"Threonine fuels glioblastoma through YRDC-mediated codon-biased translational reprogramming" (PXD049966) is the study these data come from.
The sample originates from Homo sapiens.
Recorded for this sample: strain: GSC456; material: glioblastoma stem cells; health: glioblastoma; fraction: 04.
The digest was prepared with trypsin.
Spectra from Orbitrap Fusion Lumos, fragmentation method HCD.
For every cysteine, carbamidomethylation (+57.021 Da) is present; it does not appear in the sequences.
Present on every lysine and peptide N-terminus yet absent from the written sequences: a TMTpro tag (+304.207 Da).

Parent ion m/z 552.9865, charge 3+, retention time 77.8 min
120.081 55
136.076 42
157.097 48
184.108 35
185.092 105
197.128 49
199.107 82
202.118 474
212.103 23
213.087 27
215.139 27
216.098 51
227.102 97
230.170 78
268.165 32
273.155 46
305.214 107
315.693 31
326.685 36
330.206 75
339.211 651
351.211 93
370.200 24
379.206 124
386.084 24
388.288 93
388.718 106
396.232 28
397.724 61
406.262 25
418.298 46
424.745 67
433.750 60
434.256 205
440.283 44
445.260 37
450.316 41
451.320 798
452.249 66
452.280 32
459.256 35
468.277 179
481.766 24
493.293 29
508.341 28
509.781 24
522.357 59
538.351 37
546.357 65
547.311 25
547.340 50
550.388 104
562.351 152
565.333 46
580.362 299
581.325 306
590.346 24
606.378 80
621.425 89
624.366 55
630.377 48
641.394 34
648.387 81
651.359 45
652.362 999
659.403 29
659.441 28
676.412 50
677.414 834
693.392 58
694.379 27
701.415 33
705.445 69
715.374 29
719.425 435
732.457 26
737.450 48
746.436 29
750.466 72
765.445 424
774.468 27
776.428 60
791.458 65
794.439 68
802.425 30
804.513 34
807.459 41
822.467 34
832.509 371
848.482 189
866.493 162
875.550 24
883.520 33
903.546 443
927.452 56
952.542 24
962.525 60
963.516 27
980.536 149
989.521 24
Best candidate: EFALTNPEK 99%
Modified residues: only the fixed ones
Formula: C63[13C]14H123N13[15N]4O22
Monoisotopic mass: 1655.9380 Da
Error: -0.2 ppm
Explained intensity: 55%
Protein's organism: Homo sapiens
Observed mass: 1655.938 Da
Order taken from the database: none
Assignments: 451.32: y1+, 580.36: y2+, 677.41: y3+, 339.21: y3++, 791.46: y4+, 396.23: y4++, 434.26: b1+, 581.33: b2+, 652.36: b3+, 765.45: b4+, 866.49: b5+, 980.54: b6+, 562.35: y2-H2O+, 659.40: y3-H2O+, 330.21: y3-H2O++, 848.48: b5-H2O+, 962.53: b6-H2O+, 963.52: b6-NH3+, 406.26: a1+, 624.37: a3+, 737.45: a4+, 952.54: a6+, 547.31: precursor-NH3+++, 184.11: internal NP-CO, 197.13: internal LT-H2O, 199.11: internal PE-CO, 212.10: internal NP, 215.14: internal LT, 216.10: internal TN, 227.10: internal PE, 120.08: imm(F), 305.21: whole tag